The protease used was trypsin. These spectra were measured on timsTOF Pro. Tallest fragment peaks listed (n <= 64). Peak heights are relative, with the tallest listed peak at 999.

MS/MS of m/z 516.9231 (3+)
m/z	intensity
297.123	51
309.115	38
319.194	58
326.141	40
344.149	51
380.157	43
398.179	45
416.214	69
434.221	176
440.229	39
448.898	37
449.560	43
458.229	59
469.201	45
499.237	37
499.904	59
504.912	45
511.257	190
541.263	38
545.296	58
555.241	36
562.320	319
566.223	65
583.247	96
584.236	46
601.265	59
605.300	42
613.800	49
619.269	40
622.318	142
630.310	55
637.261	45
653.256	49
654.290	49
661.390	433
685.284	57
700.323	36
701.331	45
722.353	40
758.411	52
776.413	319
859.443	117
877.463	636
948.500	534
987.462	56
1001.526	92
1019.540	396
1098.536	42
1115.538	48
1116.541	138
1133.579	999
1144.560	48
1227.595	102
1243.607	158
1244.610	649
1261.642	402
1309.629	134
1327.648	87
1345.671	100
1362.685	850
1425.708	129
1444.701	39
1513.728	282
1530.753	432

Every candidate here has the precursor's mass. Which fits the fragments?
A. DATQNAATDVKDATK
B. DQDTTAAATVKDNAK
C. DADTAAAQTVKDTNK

Answer: A
b and y ions matched: 13 for A, 1 for B and 1 for C.

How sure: almost certain
Fragment assignments:
ion	m/z
y3	319.19
y4	434.22
y5	562.32
y6	661.39
y7	776.41
y8	877.46
y9	948.50
y10	1019.54
y11	1133.58
y12	1261.64
y13	1362.69
b6	601.27
b11	1115.54
y4-H2O	416.21
y5-NH3	545.30
y7-H2O	758.41
y8-H2O	859.44
y10-H2O	1001.53
y11-NH3	1116.54
y12-NH3	1244.61
y12-H2O^2	622.32
y13-NH3	1345.67
b6-H2O	583.25
b6-NH3	584.24
b7-H2O	654.29